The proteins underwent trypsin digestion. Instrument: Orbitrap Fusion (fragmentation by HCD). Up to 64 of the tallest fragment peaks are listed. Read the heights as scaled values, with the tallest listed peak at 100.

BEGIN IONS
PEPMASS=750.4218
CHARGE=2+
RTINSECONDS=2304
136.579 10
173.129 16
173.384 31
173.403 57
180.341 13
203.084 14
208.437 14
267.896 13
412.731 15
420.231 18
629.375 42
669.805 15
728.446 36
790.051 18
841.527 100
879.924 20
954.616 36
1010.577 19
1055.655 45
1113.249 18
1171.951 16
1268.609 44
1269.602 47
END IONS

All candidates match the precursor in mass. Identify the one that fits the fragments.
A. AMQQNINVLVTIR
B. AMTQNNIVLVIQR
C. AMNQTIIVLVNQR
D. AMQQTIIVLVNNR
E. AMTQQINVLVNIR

Choice C (AMNQTIIVLVNQR). Matching the b and y ions to the spectrum gives 1 for A, 2 for B, 6 for C, 1 for D and 1 for E.

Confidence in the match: near certain
Matched peaks: 203.084 b_2, 629.375 y_5, 728.446 y_6, 841.527 y_7, 954.616 y_8, 1055.655 y_9